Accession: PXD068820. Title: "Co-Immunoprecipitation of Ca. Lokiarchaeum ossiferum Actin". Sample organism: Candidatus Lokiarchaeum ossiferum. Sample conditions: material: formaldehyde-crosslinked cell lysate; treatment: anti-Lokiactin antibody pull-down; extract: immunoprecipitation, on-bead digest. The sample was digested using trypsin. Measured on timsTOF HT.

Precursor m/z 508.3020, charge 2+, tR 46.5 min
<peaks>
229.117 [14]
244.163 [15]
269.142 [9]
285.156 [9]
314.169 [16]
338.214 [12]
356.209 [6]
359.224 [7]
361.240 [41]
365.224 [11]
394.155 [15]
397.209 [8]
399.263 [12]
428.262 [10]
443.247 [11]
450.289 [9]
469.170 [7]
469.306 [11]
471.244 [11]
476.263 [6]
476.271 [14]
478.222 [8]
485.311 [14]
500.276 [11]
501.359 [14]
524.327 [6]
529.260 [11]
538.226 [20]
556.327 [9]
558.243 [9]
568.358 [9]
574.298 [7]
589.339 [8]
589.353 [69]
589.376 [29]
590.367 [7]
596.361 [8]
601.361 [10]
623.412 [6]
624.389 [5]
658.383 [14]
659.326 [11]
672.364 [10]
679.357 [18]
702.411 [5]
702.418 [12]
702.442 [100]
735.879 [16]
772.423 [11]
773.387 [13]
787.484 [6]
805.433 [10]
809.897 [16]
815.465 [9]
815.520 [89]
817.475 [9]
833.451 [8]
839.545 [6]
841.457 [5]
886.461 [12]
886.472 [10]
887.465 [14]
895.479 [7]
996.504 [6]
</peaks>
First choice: AELLIDTLK 98%
Formula: C46H82N10O15; Monoisotopic mass: 1014.5961 Da; Precursor mass error: -6.6 ppm; Share of listed intensity explained: 38%; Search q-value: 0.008; Protein match: Uncharacterized protein (NEF87_004809, A0ABY6I1E4); Species: Candidatus Lokiarchaeum; Neutral mass: 1014.589 Da; Order not shown by the fragments: A1-E2, T7-K9
Peaks accounted for: 361.240: y3, 476.271: y4, 589.353: y5, 702.442: y6, 815.520: y7, 314.169: b3, 399.263: y7-H2O^2, 443.247: int LIDT